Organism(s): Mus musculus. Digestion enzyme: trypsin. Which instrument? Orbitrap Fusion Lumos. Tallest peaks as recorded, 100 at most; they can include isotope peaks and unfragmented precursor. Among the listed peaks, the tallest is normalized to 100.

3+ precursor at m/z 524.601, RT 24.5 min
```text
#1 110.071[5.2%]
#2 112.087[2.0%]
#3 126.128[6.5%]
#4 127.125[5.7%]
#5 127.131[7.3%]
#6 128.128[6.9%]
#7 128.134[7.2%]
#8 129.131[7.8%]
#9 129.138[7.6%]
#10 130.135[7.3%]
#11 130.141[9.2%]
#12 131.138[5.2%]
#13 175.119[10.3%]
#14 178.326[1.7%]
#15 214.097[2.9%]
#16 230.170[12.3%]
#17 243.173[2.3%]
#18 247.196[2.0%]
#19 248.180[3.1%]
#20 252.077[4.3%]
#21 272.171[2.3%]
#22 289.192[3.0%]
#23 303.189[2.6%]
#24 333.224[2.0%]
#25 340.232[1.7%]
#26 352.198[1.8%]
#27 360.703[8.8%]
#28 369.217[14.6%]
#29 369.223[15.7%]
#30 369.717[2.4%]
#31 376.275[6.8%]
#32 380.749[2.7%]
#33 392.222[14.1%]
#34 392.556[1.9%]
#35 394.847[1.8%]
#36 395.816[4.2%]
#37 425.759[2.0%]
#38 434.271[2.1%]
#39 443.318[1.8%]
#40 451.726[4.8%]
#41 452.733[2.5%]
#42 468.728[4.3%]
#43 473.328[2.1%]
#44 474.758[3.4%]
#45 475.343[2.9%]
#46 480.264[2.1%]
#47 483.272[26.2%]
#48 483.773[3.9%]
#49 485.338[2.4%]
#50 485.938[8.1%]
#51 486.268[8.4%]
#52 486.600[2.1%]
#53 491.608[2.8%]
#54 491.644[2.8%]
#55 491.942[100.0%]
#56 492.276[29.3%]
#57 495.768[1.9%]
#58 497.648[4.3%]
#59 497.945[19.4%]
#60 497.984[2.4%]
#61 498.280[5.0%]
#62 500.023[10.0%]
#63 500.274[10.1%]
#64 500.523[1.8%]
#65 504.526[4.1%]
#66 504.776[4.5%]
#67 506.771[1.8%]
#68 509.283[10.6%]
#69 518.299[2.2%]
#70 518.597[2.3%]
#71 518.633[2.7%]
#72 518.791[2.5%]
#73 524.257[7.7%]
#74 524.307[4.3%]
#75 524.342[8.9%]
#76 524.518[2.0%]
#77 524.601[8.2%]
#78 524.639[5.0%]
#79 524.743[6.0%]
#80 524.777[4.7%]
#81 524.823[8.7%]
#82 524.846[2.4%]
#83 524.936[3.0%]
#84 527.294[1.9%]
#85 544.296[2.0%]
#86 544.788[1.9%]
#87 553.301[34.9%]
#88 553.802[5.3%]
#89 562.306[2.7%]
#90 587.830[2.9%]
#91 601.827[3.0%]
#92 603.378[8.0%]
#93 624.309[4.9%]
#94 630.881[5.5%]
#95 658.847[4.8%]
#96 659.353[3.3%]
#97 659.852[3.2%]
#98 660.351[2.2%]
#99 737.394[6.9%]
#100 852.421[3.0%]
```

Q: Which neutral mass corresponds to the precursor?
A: The expression (m/z − 1.00728) × 3 evaluates to 1570.781 Da.

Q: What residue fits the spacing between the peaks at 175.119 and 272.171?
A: A difference of 97.052 is observed; it matches proline (P), residue mass 97.053.

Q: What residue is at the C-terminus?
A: R, arginine.

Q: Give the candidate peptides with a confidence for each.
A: (tmt)-VRHDLDAS(ph)PPR, 99%

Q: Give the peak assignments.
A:
| m/z | ion |
|---|---|
| 110.071 | immonium H |
| 112.087 | immonium R-NH3 |
| 126.128 | reporter |
| 127.125 | reporter |
| 127.131 | reporter |
| 128.128 | reporter |
| 128.134 | reporter |
| 129.131 | reporter |
| 129.138 | reporter |
| 130.135 | reporter |
| 130.141 | reporter |
| 131.138 | reporter |
| 175.119 | y1 |
| 230.170 | whole tag |
| 243.173 | b2^2 |
| 272.171 | y2 |
| 303.189 | b3-NH3^2 |
| 352.198 | y3-NH3 |
| 360.703 | b4-NH3^2 |
| 369.217 | b4^2 |
| 369.223 | y3 |
| 369.717 | b4^2 13C |
| 425.759 | b5^2 |
| 474.758 | b6-NH3^2 |
| 483.272 | b6^2 |
| 483.773 | b6^2 13C |
| 485.338 | b2 |
| 491.942 | prec-H3PO4^3 |
| 492.276 | prec-H3PO4^3 13C |
| 509.283 | y5-H3PO4 |
| 518.597 | prec-H2O^3 |
| 518.791 | b7^2 |
| 524.601 | prec^3 |
| 553.301 | b8-H3PO4^2 |
| 553.802 | b8-H3PO4^2 13C |
| 601.827 | b9-H3PO4^2 |
| 624.309 | y6-H3PO4 |
| 737.394 | y7-H3PO4 |
| 852.421 | y8-H3PO4 |

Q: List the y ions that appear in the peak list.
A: y1, y2 and y3.

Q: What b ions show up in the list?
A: b2, b4, b5, b6 and b7.

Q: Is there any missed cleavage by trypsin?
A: Yes; the enzyme missed 1, after R2.